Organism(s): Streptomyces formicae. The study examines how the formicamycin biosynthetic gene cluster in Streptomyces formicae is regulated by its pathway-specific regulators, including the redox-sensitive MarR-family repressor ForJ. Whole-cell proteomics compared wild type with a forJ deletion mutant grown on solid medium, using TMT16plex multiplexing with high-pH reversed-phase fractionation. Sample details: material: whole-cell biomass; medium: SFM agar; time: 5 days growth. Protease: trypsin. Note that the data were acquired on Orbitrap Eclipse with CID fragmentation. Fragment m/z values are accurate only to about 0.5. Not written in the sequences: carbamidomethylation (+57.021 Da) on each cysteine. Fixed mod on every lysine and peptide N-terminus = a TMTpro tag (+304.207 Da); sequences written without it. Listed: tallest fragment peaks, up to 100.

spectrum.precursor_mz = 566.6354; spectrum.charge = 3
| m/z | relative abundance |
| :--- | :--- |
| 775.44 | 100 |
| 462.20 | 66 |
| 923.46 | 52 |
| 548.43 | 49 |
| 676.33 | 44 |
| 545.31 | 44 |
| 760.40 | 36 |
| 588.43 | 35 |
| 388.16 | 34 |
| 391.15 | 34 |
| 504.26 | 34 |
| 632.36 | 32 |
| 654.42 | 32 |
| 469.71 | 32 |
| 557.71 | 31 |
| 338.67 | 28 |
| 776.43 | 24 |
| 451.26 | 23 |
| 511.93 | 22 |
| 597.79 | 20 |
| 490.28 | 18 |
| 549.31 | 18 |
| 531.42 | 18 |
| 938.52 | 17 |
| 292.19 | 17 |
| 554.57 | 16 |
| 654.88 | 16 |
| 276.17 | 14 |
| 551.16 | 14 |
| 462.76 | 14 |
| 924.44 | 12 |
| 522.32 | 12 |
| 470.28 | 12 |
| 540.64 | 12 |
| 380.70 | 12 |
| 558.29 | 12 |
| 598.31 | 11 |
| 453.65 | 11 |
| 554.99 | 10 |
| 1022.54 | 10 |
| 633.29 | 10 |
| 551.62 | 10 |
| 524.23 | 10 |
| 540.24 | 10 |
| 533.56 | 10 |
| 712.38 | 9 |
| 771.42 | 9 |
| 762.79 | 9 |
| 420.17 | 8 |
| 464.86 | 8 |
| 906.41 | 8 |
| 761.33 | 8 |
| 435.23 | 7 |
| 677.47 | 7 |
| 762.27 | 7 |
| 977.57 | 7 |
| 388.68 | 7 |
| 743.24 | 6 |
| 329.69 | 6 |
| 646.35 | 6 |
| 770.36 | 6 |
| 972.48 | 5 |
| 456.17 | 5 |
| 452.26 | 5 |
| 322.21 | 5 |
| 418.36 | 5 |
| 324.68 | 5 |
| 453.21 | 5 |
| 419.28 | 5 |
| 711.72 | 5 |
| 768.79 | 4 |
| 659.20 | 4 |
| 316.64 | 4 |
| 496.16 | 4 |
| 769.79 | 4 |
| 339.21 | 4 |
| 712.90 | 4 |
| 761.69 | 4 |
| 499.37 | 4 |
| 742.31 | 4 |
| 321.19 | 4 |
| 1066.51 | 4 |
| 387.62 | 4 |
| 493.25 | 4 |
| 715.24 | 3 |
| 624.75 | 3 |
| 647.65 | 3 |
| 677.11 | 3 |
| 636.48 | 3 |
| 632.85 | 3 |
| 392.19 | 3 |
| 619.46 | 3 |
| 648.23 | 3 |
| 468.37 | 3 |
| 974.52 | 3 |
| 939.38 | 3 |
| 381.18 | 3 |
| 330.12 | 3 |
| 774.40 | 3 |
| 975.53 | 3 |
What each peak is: [(775.44, "b4"), (462.20, "y7++ or a2"), (923.46, "y7"), (676.33, "b3"), (760.40, "y6"), (391.15, "y3"), (504.26, "y4"), (632.36, "y5"), (654.42, "b8++"), (469.71, "b5++"), (776.43, "b4 iso1"), (511.93, "y8++"), (597.79, "b7++"), (490.28, "b2"), (938.52, "b5"), (276.17, "y2"), (924.44, "y7 iso1"), (380.70, "y6++"), (1022.54, "y8"), (906.41, "y7-NH3"), (761.33, "y6 iso1"), (316.64, "y5++"), (1066.51, "b6"), (392.19, "y3 iso1"), (939.38, "b5 iso1")]
Assignment: NAWVYQQIDTR
Estimated confidence: 0.99
Mods: only the fixed ones; Theoretical neutral mass: 1696.8858 Da; Error: -0.8 ppm; Explained intensity: 47%; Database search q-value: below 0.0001; Source protein: Endolytic murein transglycosylase (mltG, A0A291Q3L5); Protein positions: 380-390; Protein's organism: Streptomyces formicae; Precursor neutral mass: 1696.884 Da